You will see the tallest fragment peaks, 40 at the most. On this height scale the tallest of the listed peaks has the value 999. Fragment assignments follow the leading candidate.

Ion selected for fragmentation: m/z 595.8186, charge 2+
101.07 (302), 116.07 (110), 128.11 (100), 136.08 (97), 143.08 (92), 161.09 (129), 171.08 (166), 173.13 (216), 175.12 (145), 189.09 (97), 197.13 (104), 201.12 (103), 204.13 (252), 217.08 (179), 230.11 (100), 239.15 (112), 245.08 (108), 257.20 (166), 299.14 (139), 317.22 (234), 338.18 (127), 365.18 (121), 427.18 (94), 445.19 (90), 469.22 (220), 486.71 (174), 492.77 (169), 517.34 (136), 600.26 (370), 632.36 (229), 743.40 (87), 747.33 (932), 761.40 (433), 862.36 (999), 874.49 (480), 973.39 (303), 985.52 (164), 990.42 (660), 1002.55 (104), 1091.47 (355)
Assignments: {"204.13": "y2", "317.22": "y3", "517.34": "y5", "632.36": "y6", "761.40": "y7", "874.49": "y8", "1002.55": "y9", "189.09": "b2", "743.40": "y7-18", "985.52": "y9-17", "492.77": "y9-18^2+", "171.08": "b2-18", "299.14": "b3-18", "161.09": "a2", "445.19": "LEDS internal", "101.07": "imm Q"}
Suggested sequence: STQLEDSLLGK
Estimated confidence: high
Modifications: none | Formula: C50H87N13O20 | Bonds covered: 7 of 10 | Taxon: Homo sapiens | Measured neutral mass: 1189.623 Da
Another precursor seems to contribute: VTQDFMMYR (2+, m/z 595.77): y1 175.12, b2 201.12, y2 338.18, y3 469.22, y4 600.26, y5 747.33, y6 862.36, y7 990.42, y8 1091.47

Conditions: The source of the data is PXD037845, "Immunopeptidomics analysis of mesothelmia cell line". The sample originates from Homo sapiens. Digestion: none; peptides measured without protease treatment. Note that the instrument was Orbitrap Fusion.